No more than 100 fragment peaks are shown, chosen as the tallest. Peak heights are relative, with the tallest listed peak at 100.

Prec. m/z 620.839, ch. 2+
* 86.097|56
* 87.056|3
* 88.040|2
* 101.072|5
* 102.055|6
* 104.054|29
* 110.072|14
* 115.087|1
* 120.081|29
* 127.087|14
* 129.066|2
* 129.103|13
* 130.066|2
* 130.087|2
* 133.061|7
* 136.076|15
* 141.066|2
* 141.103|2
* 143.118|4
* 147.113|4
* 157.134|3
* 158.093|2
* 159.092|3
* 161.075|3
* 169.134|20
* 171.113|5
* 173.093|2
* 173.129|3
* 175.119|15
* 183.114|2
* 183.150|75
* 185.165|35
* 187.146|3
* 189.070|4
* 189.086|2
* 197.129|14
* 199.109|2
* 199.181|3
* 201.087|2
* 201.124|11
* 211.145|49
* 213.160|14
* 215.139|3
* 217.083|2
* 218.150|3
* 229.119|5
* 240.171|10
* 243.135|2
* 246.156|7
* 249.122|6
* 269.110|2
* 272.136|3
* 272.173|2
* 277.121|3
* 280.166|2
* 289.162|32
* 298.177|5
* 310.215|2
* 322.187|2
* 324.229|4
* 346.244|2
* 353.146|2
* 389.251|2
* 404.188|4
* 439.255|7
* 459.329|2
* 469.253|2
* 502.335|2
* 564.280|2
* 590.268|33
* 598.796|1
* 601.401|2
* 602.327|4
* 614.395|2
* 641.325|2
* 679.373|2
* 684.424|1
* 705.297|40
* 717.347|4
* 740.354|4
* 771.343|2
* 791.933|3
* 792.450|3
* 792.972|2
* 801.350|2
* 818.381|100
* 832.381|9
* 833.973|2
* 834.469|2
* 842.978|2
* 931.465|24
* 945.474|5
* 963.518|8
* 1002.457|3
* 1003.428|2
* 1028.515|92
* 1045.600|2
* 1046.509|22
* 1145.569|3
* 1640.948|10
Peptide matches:
  VLPIIDWDNR (prob. 0.99)
Mods: none; Theoretical neutral mass: 1239.6612 Da; Bond coverage: 8 of 9; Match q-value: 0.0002; Organism: Enterobacter cloacae; Precursor neutral mass: 1239.663 Da; Order taken from the database: V1-L2
Fragment assignments:
- 86.097: imm. L/I
- 87.056: imm. N
- 88.040: imm. D
- 158.093: y1-NH3
- 159.092: imm. W
- 175.119: y1
- 183.150: internal LP-CO
- 185.165: a2
- 201.124: internal ID-CO
- 211.145: internal LP
- 213.160: b2
- 229.119: internal ID
- 272.136: y2-NH3
- 289.162: y2
- 310.215: b3
- 324.229: internal LPI
- 404.188: y3
- 439.255: internal PIID
- 590.268: y4
- 705.297: y5
- 801.350: y6-NH3
- 818.381: y6
- 931.465: y7
- 1028.515: y8

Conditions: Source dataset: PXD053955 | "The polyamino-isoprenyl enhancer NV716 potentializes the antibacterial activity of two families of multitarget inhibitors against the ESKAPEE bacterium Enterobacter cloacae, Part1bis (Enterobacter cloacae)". Organism: Enterobacter cloacae. Experimental condition: strain: ATCC 23355; material: cell lysate; extract: streptavidin enrichment of click-labelled proteins. The proteins had been digested by trypsin. Mass spectrometer: Q Exactive Plus. These are deconvoluted peaks, so an ion of higher charge, the precursor included, can appear at its 1+ m/z.